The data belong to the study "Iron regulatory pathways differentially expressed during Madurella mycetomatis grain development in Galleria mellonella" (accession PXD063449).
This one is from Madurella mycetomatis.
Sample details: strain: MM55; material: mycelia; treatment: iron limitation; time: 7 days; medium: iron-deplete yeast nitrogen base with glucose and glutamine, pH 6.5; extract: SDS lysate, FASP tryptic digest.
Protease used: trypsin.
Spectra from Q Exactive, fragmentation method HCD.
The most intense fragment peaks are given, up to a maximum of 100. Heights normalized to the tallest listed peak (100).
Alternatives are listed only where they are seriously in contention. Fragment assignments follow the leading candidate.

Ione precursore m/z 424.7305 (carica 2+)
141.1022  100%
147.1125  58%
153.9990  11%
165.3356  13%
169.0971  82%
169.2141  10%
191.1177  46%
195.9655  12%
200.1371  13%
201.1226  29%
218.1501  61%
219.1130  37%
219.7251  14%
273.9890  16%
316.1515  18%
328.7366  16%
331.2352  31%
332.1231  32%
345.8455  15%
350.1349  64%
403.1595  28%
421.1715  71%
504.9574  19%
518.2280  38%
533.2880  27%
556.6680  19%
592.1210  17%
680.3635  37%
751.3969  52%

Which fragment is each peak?
147.1125 = y1 +K; 218.1501 = y2 +A; 331.2352 = y3 +I; 533.2880 = y5 +SD; 680.3635 = y6 +F; 751.3969 = y7 +A; 169.0971 = b2 +PA; 518.2280 = b5 +FSD; 201.1226 = y2-NH3; 141.1022 = a2; 191.1177 = int(AF-CO); 219.1130 = int(AF); 316.1515 = int(SDI); 332.1231 = int(FSD-H2O); 350.1349 = int(FSD); 421.1715 = int(AFSD)

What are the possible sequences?
PAFSDIAK
Estimated probability: 0.99

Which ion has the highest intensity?
m/z 141.1022 is identified as a2, representing the first 2 residues (PA), charge 1+, minus CO.

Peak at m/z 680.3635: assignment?
What appears at m/z 680.3635 is y6, namely the last 6 residues (FSDIAK), charge 1+.